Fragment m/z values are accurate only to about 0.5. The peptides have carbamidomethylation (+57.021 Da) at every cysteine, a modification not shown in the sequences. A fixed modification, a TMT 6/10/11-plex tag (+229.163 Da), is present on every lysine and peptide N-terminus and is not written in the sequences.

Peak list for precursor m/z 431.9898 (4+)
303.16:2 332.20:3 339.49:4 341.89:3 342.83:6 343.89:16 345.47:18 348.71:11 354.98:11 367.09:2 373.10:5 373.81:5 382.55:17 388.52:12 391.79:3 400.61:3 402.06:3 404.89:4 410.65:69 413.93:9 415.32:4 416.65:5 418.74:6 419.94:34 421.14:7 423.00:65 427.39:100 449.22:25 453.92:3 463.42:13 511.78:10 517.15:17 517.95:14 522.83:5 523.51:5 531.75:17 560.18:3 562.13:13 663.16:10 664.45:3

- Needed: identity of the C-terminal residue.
  That is arginine (R).

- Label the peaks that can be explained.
  449.22 [y3 +CNR]; 562.13 [y4 +L]; 663.16 [y5 +T]; 332.20 [y5++]; 400.61 [y6++ +H]; 367.09 [b1 +H]; 419.94 [b3++ +NK]; 463.42 [b4++ +S]; 531.75 [b5++ +H]; 354.98 [b5+++]; 427.39 [precursor-H2O++++]

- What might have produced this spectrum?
  * HNKSHTLCNR: firm